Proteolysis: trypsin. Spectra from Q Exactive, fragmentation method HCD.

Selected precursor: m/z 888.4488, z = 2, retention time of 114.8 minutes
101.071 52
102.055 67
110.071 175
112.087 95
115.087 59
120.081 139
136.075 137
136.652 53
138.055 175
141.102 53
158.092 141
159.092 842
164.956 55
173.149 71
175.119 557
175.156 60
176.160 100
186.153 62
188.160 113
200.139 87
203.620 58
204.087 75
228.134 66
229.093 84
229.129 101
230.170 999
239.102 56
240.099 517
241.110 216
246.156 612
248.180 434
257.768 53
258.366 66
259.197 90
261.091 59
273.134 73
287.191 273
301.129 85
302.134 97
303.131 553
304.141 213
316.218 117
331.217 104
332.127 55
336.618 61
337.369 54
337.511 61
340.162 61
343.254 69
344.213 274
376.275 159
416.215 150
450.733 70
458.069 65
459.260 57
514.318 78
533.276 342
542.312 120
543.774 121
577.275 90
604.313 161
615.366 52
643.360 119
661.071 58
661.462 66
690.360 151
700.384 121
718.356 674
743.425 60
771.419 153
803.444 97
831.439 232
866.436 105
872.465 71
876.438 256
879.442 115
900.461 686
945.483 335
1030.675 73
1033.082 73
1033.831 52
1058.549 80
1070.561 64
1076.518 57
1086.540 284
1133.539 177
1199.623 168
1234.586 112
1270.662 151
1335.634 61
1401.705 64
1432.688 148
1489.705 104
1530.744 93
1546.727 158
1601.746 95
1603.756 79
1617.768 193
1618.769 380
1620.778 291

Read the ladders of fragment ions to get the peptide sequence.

The precursor, m/z 888.4488 with charge state 2+, has neutral mass 1774.883 Da.

y fragments, read from the C-terminus, starting with one water and one proton (19.018):
y1 175.119: +156.101 = R
y2 246.156: +71.037 = A
y(n) 577.275: +331.119 = a gap, not read here
y(n) 690.360: +113.085 = L/I
y(n) 876.438: +186.078 = W
y(n) 1076.518: +200.080 = a gap that could be A + E
y(n) 1133.539: +57.021 = G
y(n) 1234.586: +101.047 = T
y(n) 1335.634: +101.048 = T
y(n) 1432.688: +97.054 = P
y(n) 1489.705: +57.017 = G
Beyond the last y ion, up to the whole peptide (MH+): 286.19 = G with the terminal +229.16

b-ion series, N-terminus onward, starting at 1.007 (a proton):
b1 287.191: +286.184 = G with the terminal +229.16
b2 344.213: +57.022 = G
b4 542.312: +198.099 = a gap that could be P + T
b5 643.360: +101.048 = T
b6 700.384: +57.024 = G
b7 771.419: +71.035 = A
b8 900.461: +129.042 = E
b9 1086.540: +186.079 = W
b10 1199.623: +113.083 = L/I
b11 1270.662: +71.039 = A
b12 1401.705: +131.043 = M
b13 1530.744: +129.039 = E
Subtract the last b ion from the whole peptide (MH+, less water): 227.14 = a gap that could be A + R, or L/I + N, or Q + V

The match is the peptide [TMT6plex]-GGPTTGAEWLAMEAR. Its calculated mass is 1774.888 Da. The masses do not tell L from I, so that choice is not read from the ladders.

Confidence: 99%
Identified fragments: 102.055 [immonium E], 112.087 [immonium R-NH3], 158.092 [y1-NH3], 159.092 [immonium W], 175.119 [y1], 229.129 [y2-NH3], 230.170 [cleaved tag], 246.156 [y2], 259.197 [a1], 287.191 [b1], 316.218 [a2], 332.127 [int AME], 344.213 [b2], 514.318 [a4], 542.312 [b4], 577.275 [y5], 615.366 [a5], 643.360 [b5], 690.360 [y6], 700.384 [b6], 743.425 [a7], 771.419 [b7], 872.465 [a8], 876.438 [y7], 879.442 [p-H2O++], 900.461 [b8], 1058.549 [a9], 1076.518 [y9], 1086.540 [b9], 1133.539 [y10], 1199.623 [b10], 1234.586 [y11], 1270.662 [b11], 1335.634 [y12], 1401.705 [b12], 1432.688 [y13], 1489.705 [y14], 1530.744 [b13]